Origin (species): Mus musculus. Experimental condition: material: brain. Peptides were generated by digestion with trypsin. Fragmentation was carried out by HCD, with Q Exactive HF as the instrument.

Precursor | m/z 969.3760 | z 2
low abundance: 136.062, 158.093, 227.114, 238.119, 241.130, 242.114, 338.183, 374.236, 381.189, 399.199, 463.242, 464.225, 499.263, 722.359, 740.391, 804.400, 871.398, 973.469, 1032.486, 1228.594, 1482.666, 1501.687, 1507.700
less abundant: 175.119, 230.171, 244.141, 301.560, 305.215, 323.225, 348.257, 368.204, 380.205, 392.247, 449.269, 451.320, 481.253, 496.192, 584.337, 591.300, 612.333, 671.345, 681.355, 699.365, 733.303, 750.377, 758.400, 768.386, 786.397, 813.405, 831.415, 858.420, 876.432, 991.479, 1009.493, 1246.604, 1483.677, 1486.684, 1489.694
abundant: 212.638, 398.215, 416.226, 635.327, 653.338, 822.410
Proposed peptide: [TMTpro]-SGYSSPGS[Phospho]PGT[Phospho]PGS[Phospho]R
Chance of being right: 0.80
Other possibilities: [TMTpro]-SGYSS[Phospho]PGS[Phospho]PGT[Phospho]PGSR, 0.10; [TMTpro]-SGYSS[Phospho]PGS[Phospho]PGTPGS[Phospho]R, 0.05
Too few site-determining ions to place the modification firmly.
Protein match: Microtubule-associated protein tau (Mapt, P10637) | Location: 487-501
Assignments, assuming the first: 398.215 y4-H3PO4, 612.333 b3, 786.397 b5, 768.386 b5-H2O, 175.119 y1, 1009.493 b8-H3PO4, 584.337 a3, 305.215 cleaved tag, 392.247 b1, 699.365 b4, 449.269 b2, 681.355 b4-H2O, 244.141 y2-H3PO4, 733.303 y7-H3PO4, 496.192 y4, 758.400 a5, 158.093 y1-NH3, 242.114 internal-SPG